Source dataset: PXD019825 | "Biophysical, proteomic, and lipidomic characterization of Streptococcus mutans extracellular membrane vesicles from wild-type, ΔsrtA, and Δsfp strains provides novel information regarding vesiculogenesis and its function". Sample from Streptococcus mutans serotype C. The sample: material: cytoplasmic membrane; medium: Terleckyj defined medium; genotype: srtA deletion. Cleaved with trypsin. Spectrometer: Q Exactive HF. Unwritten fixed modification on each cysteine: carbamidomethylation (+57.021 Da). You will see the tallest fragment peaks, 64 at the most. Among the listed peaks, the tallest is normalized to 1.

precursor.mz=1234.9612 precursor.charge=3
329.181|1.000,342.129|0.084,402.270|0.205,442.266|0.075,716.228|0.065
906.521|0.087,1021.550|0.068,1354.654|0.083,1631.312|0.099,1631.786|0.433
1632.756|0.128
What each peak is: {"329.181": "b3", "342.129": "int. PED", "402.270": "y4", "442.266": "b4", "906.521": "y8", "1021.550": "y9", "1631.312": "y28 2+"}
Proposed peptide: TNLLPEDTISLHDIEDLNYEDIKDLLYDAALK (0.60)